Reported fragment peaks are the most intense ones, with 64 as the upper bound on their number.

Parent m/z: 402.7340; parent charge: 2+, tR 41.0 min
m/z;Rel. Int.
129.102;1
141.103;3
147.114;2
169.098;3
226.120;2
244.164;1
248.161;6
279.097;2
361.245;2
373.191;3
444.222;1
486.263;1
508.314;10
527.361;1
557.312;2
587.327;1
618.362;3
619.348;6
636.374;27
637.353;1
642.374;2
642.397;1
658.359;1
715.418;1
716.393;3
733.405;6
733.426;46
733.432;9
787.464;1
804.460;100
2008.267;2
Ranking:
1. APQFITK: 99%
Modified residues: none | Calculated monoisotopic mass: 803.4541 Da | Precursor mass error: -0.9 ppm | Explained intensity: 89% | Backbone bonds with an ion: 6 of 6 | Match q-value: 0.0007 | Species: Fasciola hepatica | Precursor neutral mass: 803.453 Da
Ion assignments: {"129.102": "y1-H2O", "141.103": "a2", "147.114": "y1", "169.098": "b2", "226.120": "int(PQ)", "248.161": "y2", "361.245": "y3", "373.191": "int(PQF)", "444.222": "b4", "508.314": "y4", "557.312": "b5", "618.362": "y5-H2O", "619.348": "y5-NH3", "636.374": "y5", "658.359": "b6", "715.418": "y6-H2O", "716.393": "y6-NH3", "733.426": "y6", "804.460": "precursor"}

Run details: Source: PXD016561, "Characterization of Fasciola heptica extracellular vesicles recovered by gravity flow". Sample source (organism): Fasciola hepatica. The sample: material: extracellular vesicles from excretory-secretory products; time: adult stage, 5 h culture; extract: gravity flow dialysis isolation. The digest was prepared with trypsin.